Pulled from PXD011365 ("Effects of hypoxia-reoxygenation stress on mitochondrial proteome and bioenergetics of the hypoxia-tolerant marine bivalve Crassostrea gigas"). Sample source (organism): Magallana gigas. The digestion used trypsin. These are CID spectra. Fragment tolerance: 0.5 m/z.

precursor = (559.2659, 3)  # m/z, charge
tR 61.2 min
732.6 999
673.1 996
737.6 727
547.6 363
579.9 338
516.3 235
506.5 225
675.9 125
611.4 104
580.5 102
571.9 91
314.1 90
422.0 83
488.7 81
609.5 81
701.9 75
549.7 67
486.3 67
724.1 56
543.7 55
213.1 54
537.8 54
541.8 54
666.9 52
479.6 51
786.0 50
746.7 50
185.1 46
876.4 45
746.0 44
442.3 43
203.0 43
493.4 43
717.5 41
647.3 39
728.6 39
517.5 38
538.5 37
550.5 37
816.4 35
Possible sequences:
#1 DSEWFGFYKPGQSK	90%
PTMs: none | Theoretical neutral mass: 1674.7678 Da | Mass error: +4.8 ppm | Backbone bonds with an ion: 5 of 13 | Source protein: Palmitoyl-protein thioesterase 1 (A0A8W8JR52) | Location: 229-242 | Species: Magallana gigas | Precursor neutral mass: 1674.776 Da | Order taken from the database: D1-S2, G6-K9, P10-K14
Identified fragments: 673.1 y11^2 | 737.6 y12^2 | 579.9 y10^2 | 516.3 y5 | 506.5 y9^2 | 571.9 b9-H2O^2 | 314.1 b3-H2O | 185.1 b2-H2O | 203.0 b2 | 647.3 b5-H2O | 517.5 y5 M+1